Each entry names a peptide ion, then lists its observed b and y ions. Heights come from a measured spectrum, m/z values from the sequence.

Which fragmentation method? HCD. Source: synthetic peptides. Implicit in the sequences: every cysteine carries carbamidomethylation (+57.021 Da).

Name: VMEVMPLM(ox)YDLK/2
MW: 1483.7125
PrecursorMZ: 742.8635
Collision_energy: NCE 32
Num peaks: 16
147.113 30 y_1
231.116 559 b_2
260.197 100 y_2
360.159 949 b_3
375.224 40 y_3
448.233 110 y_7²⁺
459.227 200 b_4
513.754 50 y_8²⁺
538.287 110 y_4
590.268 40 b_5
685.323 110 y_5
798.407 40 y_6
895.459 999 y_7
1026.500 440 y_8
1125.568 180 y_9
1254.611 170 y_10

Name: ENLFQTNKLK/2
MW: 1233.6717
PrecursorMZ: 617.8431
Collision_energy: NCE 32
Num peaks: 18
147.113 260 y_1
244.093 999 b_2
260.197 170 y_2
357.177 330 b_3
366.224 30 y_6²⁺
388.292 110 y_3
439.758 160 y_7²⁺
496.300 170 y_8²⁺
502.335 150 y_4
504.245 40 b_4
553.322 120 y_9²⁺
603.382 490 y_5
632.304 20 b_5
731.441 529 y_6
878.509 849 y_7
991.594 250 y_8
1088.573 50 b_9
1105.636 20 y_9

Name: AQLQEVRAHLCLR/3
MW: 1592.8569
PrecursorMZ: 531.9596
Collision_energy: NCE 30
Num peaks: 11
175.119 30 y_1
200.103 240 b_2
313.187 20 b_3
463.261 20 y_7²⁺
512.795 100 y_8²⁺
561.318 20 y_4
577.317 140 y_9²⁺
641.346 390 y_10²⁺
697.888 999 y_11²⁺
698.377 679 y_5
761.917 30 y_12²⁺

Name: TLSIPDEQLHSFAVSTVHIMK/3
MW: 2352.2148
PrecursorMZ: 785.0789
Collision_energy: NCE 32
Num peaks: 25
147.113 50 y_1
215.139 589 b_2
278.153 70 y_2
302.171 380 b_3
391.237 90 y_3
415.255 20 b_4
528.296 170 y_4
627.365 20 y_5
678.858 40 y_12²⁺
728.412 30 y_6
735.400 10 y_13²⁺
799.430 20 y_14²⁺
813.412 10 b_15²⁺
815.444 140 y_7
863.936 80 b_16²⁺
914.513 60 y_8
921.464 70 y_16²⁺
969.991 999 y_17²⁺
985.550 100 y_9
1026.533 70 y_18²⁺
1070.049 220 y_19²⁺
1132.618 90 y_10
1219.650 190 y_11
1356.709 190 y_12
1469.793 40 y_13

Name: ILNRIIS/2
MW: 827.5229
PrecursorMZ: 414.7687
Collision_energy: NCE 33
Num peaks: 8
106.050 80 y_1
219.134 50 y_2
227.175 100 b_2
249.163 160 b_4²⁺
497.319 589 b_4
602.362 999 y_5
610.404 350 b_5
715.446 949 y_6

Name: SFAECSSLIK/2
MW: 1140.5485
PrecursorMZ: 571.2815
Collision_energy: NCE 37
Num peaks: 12
147.113 320 y_1
235.108 999 b_2
260.197 240 y_2
306.145 190 b_3
354.191 30 y_6²⁺
373.281 160 y_3
435.187 30 b_4
460.313 170 y_4
547.345 240 y_5
707.376 519 y_6
836.418 390 y_7
907.455 829 y_8

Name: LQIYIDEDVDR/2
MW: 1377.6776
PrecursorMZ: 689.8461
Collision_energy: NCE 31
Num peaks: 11
175.119 219 y_1
242.150 999 b_2
355.234 195 b_3
389.214 97 y_3
504.241 73 y_4
518.297 24 b_4
633.284 171 y_5
748.311 317 y_6
861.395 292 y_7
1024.458 609 y_8
1137.542 609 y_9

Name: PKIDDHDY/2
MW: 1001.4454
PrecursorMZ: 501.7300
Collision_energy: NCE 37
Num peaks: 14
182.081 380 y_1
226.155 669 b_2
297.108 250 y_2
339.239 220 b_3
353.680 170 b_6²⁺
411.193 300 b_7²⁺
434.167 679 y_3
453.204 729 y_7²⁺
454.266 100 b_4
549.194 490 y_4
569.293 110 b_5
664.221 500 y_5
777.305 999 y_6
905.400 559 y_7

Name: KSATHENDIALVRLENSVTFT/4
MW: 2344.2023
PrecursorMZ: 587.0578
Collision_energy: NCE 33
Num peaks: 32
120.066 999 y_1
216.134 20 b_2
263.143 40 b_5²⁺
267.134 599 y_2
287.171 10 b_3
327.664 60 b_6²⁺
368.182 30 y_3
384.685 70 b_7²⁺
388.219 30 b_4
442.199 579 b_8²⁺
479.260 20 b_13³⁺
498.741 320 b_9²⁺
525.278 90 b_5
534.259 300 b_10²⁺
559.969 70 b_15³⁺
583.314 50 y_10²⁺
590.801 120 b_11²⁺
597.983 220 b_16³⁺
626.994 210 b_17³⁺
640.336 30 b_12²⁺
654.321 40 b_6
693.699 140 b_19³⁺
718.386 50 b_13²⁺
774.928 20 b_14²⁺
839.450 110 b_15²⁺
846.452 10 y_15²⁺
883.390 80 b_8
896.471 230 b_16²⁺
939.987 470 b_17²⁺
989.521 150 b_18²⁺
996.474 20 b_9
1040.045 70 b_19²⁺

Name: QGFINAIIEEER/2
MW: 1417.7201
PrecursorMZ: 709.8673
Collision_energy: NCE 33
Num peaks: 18
175.119 220 y_1
186.087 300 b_2
304.162 280 y_2
333.156 699 b_3
430.230 10 y_7²⁺
433.204 160 y_3
446.240 70 b_4
560.283 20 b_5
562.247 310 y_4
631.320 30 b_6
675.331 739 y_5
744.404 10 b_7
788.415 589 y_6
859.452 529 y_7
973.495 999 y_8
1086.579 420 y_9
1233.647 150 y_10
1290.669 100 y_11